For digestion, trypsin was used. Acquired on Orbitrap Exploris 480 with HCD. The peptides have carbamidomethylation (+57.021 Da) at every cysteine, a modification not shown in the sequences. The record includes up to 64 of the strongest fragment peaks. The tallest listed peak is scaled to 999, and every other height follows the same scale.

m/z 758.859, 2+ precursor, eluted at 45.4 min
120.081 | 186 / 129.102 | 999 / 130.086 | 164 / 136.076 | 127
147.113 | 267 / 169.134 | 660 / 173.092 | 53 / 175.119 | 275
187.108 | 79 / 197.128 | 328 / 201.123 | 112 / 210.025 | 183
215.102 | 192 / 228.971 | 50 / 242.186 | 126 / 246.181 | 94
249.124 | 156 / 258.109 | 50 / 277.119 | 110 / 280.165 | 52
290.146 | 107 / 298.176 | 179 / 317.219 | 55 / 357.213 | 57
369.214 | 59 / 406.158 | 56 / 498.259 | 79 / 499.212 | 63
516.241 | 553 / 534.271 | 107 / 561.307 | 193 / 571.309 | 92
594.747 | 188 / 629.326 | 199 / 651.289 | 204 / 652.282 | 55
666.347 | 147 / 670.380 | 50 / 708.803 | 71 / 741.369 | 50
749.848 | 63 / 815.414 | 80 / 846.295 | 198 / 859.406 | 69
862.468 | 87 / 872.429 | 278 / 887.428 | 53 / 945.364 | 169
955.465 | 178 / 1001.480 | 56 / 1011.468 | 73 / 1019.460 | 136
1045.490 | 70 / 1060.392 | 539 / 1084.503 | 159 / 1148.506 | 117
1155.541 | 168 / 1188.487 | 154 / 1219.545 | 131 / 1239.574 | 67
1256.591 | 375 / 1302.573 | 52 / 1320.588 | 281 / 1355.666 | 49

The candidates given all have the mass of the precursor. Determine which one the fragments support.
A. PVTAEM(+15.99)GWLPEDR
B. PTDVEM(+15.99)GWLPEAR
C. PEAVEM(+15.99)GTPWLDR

Best fit: A
Series b and y, matched ions: 14 for A, 1 for B and 2 for C.

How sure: near certain
Annotation:
169.13 a2
516.24 y4
1256.59 y11-CH4SO
197.13 b2
1320.59 y11
872.43 y7
175.12 y1
629.33 y5
298.18 b3
955.47 y8-CH4SO
1155.54 y10-CH4SO
1084.50 y9-CH4SO
1019.46 y8
1219.55 y10
1148.51 y9
290.15 y2
498.26 b5
499.21 y4-NH3
749.85 precursor-H2O++
369.21 b4
1001.48 b9
652.28 y11-NH3++
280.17 b3-H2O
1302.57 y11-H2O
1355.67 y12-CH4SO